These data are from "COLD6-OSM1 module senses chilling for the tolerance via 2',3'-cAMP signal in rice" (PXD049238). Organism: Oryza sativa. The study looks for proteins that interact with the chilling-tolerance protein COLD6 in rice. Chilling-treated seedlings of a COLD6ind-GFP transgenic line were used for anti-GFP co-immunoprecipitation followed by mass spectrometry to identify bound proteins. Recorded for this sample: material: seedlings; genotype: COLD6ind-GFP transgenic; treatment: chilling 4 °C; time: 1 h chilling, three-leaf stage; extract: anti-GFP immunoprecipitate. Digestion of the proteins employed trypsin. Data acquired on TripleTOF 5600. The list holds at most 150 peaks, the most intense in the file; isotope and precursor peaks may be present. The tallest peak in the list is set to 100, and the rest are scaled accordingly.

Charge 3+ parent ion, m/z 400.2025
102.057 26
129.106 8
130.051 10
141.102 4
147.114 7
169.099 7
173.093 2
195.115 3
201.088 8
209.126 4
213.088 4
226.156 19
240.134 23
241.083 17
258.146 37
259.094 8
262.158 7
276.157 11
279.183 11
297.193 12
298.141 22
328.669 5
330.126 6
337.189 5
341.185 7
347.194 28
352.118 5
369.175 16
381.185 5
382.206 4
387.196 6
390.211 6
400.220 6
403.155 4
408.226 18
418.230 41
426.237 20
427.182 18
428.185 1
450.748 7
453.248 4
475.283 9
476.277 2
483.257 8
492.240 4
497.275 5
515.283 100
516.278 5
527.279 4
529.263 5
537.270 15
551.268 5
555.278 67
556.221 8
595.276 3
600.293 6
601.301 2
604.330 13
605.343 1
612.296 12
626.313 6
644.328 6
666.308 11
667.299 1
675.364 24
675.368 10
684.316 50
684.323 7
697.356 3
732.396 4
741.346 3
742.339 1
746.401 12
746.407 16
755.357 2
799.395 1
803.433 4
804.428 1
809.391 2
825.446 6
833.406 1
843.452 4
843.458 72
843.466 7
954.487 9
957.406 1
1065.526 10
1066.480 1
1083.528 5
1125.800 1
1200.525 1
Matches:
1. KPAEEEPAAEK 0.99
Modifications: none
Calculated monoisotopic mass: 1197.5877 Da
Matched intensity: 56%
Assignments: 102.057 [immonium E], 141.102 [internal PA-CO], 147.114 [y_1], 169.099 [internal PA], 173.093 [internal AE-CO], 201.088 [internal AE], 226.156 [b_2], 240.134 [internal PAA], 241.083 [internal EE-H2O], 258.146 [y_5 2+], 259.094 [internal EE], 276.157 [y_2], 279.183 [b_3-H2O], 297.193 [b_3], 298.141 [internal PAE], 347.194 [y_3], 400.220 [y_4-H2O], 408.226 [b_4-H2O], 418.230 [y_4], 426.237 [b_4], 427.182 [internal PAEE], 428.185 [internal PAEE M+1], 497.275 [y_5-H2O], 515.283 [y_5], 537.270 [b_5-H2O], 555.278 [b_5], 626.313 [y_6-H2O], 644.328 [y_6], 666.308 [b_6-H2O], 667.299 [b_6-NH3], 684.323 [b_6], 755.357 [y_7-H2O]